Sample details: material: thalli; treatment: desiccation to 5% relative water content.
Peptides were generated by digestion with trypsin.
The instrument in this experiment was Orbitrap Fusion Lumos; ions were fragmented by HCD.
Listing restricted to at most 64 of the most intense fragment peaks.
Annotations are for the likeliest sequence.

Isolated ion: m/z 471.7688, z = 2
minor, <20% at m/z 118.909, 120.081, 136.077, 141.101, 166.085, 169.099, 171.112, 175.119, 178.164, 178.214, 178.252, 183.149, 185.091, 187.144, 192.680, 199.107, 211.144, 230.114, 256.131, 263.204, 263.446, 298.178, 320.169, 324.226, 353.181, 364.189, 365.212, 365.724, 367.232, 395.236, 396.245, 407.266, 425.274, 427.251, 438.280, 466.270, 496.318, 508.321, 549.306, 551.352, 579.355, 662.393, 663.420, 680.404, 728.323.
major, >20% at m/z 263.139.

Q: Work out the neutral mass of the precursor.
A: M = (m/z − 1.00728) × 2 = 941.523 Da.

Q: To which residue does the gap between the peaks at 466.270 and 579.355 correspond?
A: For a gap of 113.085, the match is leucine or isoleucine (L/I), with residue mass 113.084.

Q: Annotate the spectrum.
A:
- y1 +F, 166.085
- y2 +P, 263.139
- y3 +T, 364.189
- b2 +AP, 169.099
- b3 +S, 256.131
- b4 +P, 353.181
- b5 +L, 466.270
- b6 +L, 579.355
- b7 +T, 680.404
- b7-H2O, 662.393
- a2, 141.101
- internal PL-CO, 183.149
- internal TP, 199.107
- internal PL, 211.144
- internal SPL, 298.178
- Imm-F, 120.081

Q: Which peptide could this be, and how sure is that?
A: APSPLLTPF, probability 0.99

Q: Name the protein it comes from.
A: Uncharacterized protein (I4F81_004790, A0ACC3BWB0, Pyropia yezoensis), residues 2 to 10 (other genes whose proteins hold it: 1).

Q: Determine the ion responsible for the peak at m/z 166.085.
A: m/z 166.085, ion y1, the last residue (F), charge 1+.